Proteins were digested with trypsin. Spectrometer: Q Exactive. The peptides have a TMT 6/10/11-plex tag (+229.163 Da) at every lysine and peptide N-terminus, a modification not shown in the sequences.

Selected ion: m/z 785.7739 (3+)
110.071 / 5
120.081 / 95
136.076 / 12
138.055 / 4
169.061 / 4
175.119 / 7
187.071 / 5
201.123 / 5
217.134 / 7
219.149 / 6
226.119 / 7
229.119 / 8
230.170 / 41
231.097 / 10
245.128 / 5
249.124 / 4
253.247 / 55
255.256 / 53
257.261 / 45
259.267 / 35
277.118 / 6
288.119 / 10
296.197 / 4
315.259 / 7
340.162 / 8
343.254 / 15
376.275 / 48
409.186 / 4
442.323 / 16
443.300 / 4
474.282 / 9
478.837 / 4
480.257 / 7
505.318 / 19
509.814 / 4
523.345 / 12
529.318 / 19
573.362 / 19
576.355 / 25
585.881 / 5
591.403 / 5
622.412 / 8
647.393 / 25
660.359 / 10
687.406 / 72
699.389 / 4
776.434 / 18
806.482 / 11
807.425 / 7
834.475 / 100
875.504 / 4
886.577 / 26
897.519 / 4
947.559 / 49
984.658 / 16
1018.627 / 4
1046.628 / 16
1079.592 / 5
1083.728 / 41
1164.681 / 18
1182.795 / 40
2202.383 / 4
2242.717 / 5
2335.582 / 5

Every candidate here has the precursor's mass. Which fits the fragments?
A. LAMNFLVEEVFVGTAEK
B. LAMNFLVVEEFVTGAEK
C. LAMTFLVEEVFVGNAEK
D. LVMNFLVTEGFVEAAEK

Selected: D, LVMNFLVTEGFVEAAEK.

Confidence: 99%
Annotated peaks: 376.275 [y_1], 505.318 [y_2], 576.355 [y_3], 647.393 [y_4], 776.434 [y_5], 875.504 [y_6], 1079.592 [y_8], 343.254 [b_1], 442.323 [b_2], 573.362 [b_3], 687.406 [b_4], 834.475 [b_5], 947.559 [b_6], 1046.628 [b_7], 315.259 [a_1], 806.482 [a_5], 1018.627 [a_7], 169.061 [int EG-H2O], 187.071 [int EG], 201.123 [int VT], 229.119 [int VE], 231.097 [int TE], 288.119 [int TEG], 120.081 [immonium F], 230.170 [tag ion]